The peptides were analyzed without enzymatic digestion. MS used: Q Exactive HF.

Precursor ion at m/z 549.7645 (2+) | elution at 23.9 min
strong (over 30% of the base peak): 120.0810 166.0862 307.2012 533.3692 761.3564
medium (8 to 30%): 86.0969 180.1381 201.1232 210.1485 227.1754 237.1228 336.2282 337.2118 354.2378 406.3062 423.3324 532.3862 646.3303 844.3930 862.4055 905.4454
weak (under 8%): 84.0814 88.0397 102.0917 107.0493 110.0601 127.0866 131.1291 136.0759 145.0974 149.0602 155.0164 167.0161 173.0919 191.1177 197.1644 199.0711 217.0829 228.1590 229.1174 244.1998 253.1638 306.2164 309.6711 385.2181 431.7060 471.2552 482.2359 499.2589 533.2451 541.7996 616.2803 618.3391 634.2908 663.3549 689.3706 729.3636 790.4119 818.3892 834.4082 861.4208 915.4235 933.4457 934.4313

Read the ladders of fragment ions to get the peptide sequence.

The neutral mass calculated from the precursor m/z 549.7645 and charge 2+ is 1097.514 Da.

b ladder (N-terminus first), start = proton (1.007):
b2 229.1174: +228.1101 = a gap (could be D + L/I, or E + V, or M + P, in either order)
b3 385.2181: +156.1007 = R
b4 499.2589: +114.0408 = N
b5 646.3303: +147.0714 = F
b6 761.3564: +115.0261 = D
b7 862.4055: +101.0491 = T
b8 933.4457: +71.0402 = A
Whole peptide (MH+, less water) minus the last b ion: 147.07 = F

That gives <228.1101>RNFDTAF; these steps do not settle the rest.

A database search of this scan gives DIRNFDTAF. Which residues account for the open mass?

228.1101: DI, 228.111 by calculation
Peptide mass: 1097.514 Da (calculated).

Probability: 99%
Peak labels: 120.08: imm F, 166.09: y1+, 761.36: b6+, 844.39: b7-H2O+, 862.41: b7+, 201.12: a2+, 646.33: b5+, 905.45: a8+, 86.10: imm L/I, 237.12: y2+, 88.04: a1+, 933.45: b8+, 145.10: TA-CO internal, 499.26: b4+, 533.25: RNFD internal, 199.07: DT-H2O internal, 173.09: TA internal, 834.41: a7+, 385.22: b3+, 431.71: b7++, 217.08: DT internal, 229.12: b2+, 482.24: b4-NH3+, 618.34: a5+, 915.42: b8-H2O+